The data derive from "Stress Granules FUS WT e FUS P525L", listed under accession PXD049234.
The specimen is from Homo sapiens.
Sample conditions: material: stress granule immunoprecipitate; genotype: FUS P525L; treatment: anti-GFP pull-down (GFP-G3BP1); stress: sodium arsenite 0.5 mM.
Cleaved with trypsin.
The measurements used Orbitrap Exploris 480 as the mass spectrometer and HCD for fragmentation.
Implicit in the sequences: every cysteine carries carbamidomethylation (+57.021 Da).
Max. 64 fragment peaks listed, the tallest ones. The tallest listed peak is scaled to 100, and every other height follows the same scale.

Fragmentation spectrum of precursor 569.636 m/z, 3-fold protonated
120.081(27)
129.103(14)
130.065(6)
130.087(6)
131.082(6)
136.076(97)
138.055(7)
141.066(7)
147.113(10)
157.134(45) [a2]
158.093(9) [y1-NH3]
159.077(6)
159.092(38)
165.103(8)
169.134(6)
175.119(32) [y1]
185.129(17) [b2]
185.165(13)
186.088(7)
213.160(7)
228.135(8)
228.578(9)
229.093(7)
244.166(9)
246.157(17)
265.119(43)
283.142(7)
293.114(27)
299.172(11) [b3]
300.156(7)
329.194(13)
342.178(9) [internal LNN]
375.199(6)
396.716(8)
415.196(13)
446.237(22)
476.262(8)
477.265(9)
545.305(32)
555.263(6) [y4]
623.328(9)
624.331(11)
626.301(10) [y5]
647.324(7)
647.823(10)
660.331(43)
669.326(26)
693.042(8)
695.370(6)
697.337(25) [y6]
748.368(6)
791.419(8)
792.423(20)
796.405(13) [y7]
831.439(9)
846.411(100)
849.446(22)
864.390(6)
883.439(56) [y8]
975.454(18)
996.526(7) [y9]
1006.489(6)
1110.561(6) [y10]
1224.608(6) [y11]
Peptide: ALNALNNISVAAENHR (99%)
Modified residues: none
Monoisotopic mass: 1705.8860 Da
Matched intensity: 23%
Bond coverage: 11 of 15
Protein: Armadillo repeat-containing X-linked protein 4 (ARMCX4, Q5H9R4)
Species: Homo sapiens
Observed mass: 1705.886 Da
Residues the ladder does not order: A1-L2, A4-L5, E13-H15
Another precursor seems to contribute: YEWDVAEAR, charge 2, m/z 569.76; its peaks: 246.157 y2 | 293.114 b2 | 375.199 y3 | 446.237 y4 | 545.305 y5 | 660.331 y6 | 846.411 y7 | 975.454 y8